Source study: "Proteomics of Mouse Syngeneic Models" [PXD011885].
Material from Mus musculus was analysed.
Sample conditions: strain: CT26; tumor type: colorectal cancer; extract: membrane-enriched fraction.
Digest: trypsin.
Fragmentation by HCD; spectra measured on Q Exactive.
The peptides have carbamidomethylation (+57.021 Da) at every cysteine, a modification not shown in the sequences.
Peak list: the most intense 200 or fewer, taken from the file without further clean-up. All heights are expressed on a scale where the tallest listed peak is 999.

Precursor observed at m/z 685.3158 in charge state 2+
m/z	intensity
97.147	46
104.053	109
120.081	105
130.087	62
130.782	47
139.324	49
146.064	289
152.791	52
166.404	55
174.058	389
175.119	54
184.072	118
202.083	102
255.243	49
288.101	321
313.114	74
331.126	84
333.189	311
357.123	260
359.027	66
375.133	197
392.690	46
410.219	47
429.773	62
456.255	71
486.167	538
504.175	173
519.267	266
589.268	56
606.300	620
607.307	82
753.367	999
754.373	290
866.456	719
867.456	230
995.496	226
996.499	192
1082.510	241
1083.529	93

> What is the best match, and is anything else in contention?
1. [+42.0106]-MNSELFSWGTR (firm)

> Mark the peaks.
753.367 y6 | 866.456 y7 | 606.300 y5 | 486.167 b4-H2O | 174.058 b1 | 288.101 b2 | 333.189 y3 | 754.373 y6 M+1 | 146.064 a1 | 519.267 y4 | 357.123 b3-H2O | 867.456 y7 M+1 | 995.496 y8 | 375.133 b3 | 996.499 y8 M+1 | 504.175 b4 | 184.072 int. NS-H2O | 104.053 Imm-M | 120.081 Imm-F | 202.083 int. NS | 331.126 int. NSE | 607.307 y5 M+1 | 313.114 int. NSE-H2O | 589.268 y5-NH3 | 175.119 y1

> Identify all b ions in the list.
b1, b2, b3 and b4.

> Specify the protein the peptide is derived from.
Gag protein (Q3UGR7), residues 1 to 11; the same sequence is also encoded elsewhere (other genes: 1).

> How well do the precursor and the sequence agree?
The theoretical value, m/z 685.3139, yields a relative error of +2.8 ppm.